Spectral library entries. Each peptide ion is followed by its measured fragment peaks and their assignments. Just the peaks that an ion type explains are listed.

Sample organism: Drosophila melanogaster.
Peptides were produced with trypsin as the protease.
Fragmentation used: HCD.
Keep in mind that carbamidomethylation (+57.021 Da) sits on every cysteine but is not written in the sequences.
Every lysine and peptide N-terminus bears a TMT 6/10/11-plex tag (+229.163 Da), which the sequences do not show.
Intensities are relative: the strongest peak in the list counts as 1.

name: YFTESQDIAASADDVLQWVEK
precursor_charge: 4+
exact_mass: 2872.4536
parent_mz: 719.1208
x: [102.055,120.081,143.081,159.077,159.092,187.071,187.108,201.124,215.102,216.098,229.118,230.170,231.061,242.150,244.093,274.104,302.098,330.130,331.125,365.239,376.276,389.131,393.233,487.309,505.319,512.308,540.302,604.388,623.340,641.350,742.397,770.393,790.466,839.414,857.427,900.514,901.500,918.526,985.484,1100.512]
ab: [0.10,0.14,0.09,0.24,0.55,0.08,0.12,0.27,0.11,0.20,0.12,0.81,0.09,0.19,0.15,0.16,0.25,0.09,0.18,0.16,0.54,0.20,0.39,0.08,1.00,0.17,0.50,0.55,0.21,0.49,0.24,0.63,0.30,0.13,0.14,0.10,0.11,0.09,0.12,0.76]
assignment: ["imm(E)","imm(F)","internal-AA","internal-AS","imm(W)","internal-AD","internal-DV-CO","internal-DI-CO","internal-DV","internal-SQ","internal-DI","intact tag","internal-DD","internal-LQ","internal-QD","internal-SAD","internal-ADD","internal-DDV","internal-SQD","a1","y1","internal-SADD","b1","y2-H2O","y2","a2","b2","y3","b3-H2O","b3","a4","b4","y4","b5-H2O","b5","y5-H2O","y5-NH3","y5","b6","b7"]
How sure: 99%

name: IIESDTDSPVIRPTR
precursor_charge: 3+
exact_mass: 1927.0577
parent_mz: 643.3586
x: [112.087,175.119,230.171,284.161,315.260,343.255,356.193,373.220,411.254,419.767,456.339,463.283,512.295,571.321,585.382,625.380,672.414,724.448,787.442,793.414,821.501,908.532,925.561,1003.517,1090.547]
ab: [0.05,0.18,1.00,0.04,0.11,0.16,0.05,0.12,0.04,0.07,0.11,0.51,0.06,0.10,0.13,0.16,0.05,0.10,0.18,0.04,0.11,0.07,0.04,0.17,0.04]
assignment: ["imm(R-NH3)","y1","intact tag","internal-SPV","a1","b1","y3-NH3","y3","y7-NH3^2","y7^2","b2","y8^2","y4-NH3","y10^2","b3","y5-NH3","b4","y6-NH3","b5","y14^2","y7-NH3","y8-NH3","y8","b7","b8"]
How sure: 99%

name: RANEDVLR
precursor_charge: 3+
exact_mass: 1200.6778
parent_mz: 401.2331
x: [112.087,158.093,175.119,193.639,230.170,245.077,271.177,288.203,350.702,387.272,408.215,440.282,457.310,457.750,502.299,554.326,613.331,631.341,745.385,798.396,815.423]
ab: [0.11,0.15,0.54,0.08,0.11,0.03,0.08,0.21,0.05,0.25,1.00,0.11,0.02,0.04,0.13,0.14,0.03,0.05,0.03,0.07,0.12]
assignment: ["imm(R-NH3)","y1-NH3","y1","b1^2","intact tag","internal-ED","y2-NH3","y2","b4^2","y3","b5^2","b2-NH3","b2","b6^2","y4","b3-NH3","y5-H2O","y5","y6","b5-NH3","b5"]
How sure: 99%

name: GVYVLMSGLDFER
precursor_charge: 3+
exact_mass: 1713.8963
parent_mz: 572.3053
x: [120.081,136.076,175.119,229.119,230.171,235.109,240.135,249.124,258.146,263.103,277.119,286.141,287.135,287.193,304.162,358.266,373.172,386.261,434.205,451.231,521.330,549.325,566.258,620.399,648.394,679.343,733.482,736.364,761.478,805.389,823.396,954.436]
ab: [0.32,0.14,0.27,0.03,0.22,0.04,0.04,0.05,0.05,0.04,0.07,0.05,0.04,0.08,0.03,0.12,0.03,0.41,0.06,0.31,0.14,1.00,0.13,0.19,0.90,0.05,0.04,0.23,0.35,0.03,0.43,0.17]
assignment: ["imm(F)","imm(Y)","y1","internal-LD","intact tag","internal-DF-CO","internal-SGL-H2O","internal-FE-CO","internal-SGL","internal-DF","internal-FE","internal-GLD","y2-NH3","b1","y2","a2","internal-SGLD","b2","y3-NH3","y3","a3","b3","y4","a4","b4","y5","a5","y6","b5","y7-H2O","y7","y8"]
How sure: 99%

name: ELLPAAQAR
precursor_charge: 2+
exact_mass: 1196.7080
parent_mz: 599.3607
x: [101.071,141.102,158.093,169.097,175.119,200.103,229.130,230.170,240.134,246.156,271.140,282.181,331.218,357.188,359.212,368.193,439.230,444.302,445.252,472.297,516.288,557.386,585.381,596.315,613.342,725.475,726.426,753.472,824.509,839.510]
ab: [0.09,0.12,0.33,0.43,0.66,0.21,0.10,0.80,0.31,0.12,0.07,0.08,0.39,0.10,0.88,0.19,0.15,0.18,0.11,0.77,0.06,0.13,1.00,0.21,0.46,0.06,0.07,0.20,0.10,0.20]
assignment: ["imm(Q)","internal-PA-CO","y1-NH3","internal-PA","y1","internal-AQ","y2-NH3","intact tag","internal-PAA","y2","internal-AAQ","internal-LPA","a1","y3-NH3","b1","internal-PAAQ","internal-PAAQA","a2","y4","b2","y5","a3","b3","y6-NH3","y6","a5","y7","b5","b6","y8"]
How sure: 99%